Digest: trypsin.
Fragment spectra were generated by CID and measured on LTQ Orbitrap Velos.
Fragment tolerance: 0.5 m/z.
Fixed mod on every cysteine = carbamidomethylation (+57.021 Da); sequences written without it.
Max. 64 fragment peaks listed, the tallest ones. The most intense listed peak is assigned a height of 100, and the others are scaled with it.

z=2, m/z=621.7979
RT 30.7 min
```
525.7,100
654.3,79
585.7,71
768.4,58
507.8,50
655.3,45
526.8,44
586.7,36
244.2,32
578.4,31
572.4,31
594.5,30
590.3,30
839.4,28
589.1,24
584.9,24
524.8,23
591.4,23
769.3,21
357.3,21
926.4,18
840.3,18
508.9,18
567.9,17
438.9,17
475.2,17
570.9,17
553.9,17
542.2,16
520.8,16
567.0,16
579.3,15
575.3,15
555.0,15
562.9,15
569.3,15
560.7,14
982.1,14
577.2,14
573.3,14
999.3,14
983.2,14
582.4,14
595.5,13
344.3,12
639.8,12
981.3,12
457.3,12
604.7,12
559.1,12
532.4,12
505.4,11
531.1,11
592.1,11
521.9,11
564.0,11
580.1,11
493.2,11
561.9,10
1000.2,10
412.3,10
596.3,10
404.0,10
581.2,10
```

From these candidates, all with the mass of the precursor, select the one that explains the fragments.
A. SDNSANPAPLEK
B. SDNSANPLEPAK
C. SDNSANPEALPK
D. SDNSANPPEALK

(C)
The number of matched b and y ions is 9 for A, 9 for B, 12 for C and 10 for D.

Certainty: very strong
Ions assigned: y2+ (244.2); y3+ (357.3); y6+ (654.3); y7+ (768.4); y8+ (839.4); y9+ (926.4); y10++ (520.8); y11++ (578.4); b4+ (404.0); b5+ (475.2); b6+ (589.1); b10+ (999.3); y7+ isotope (769.3); y8+ isotope (840.3); b10+ isotope (1000.2)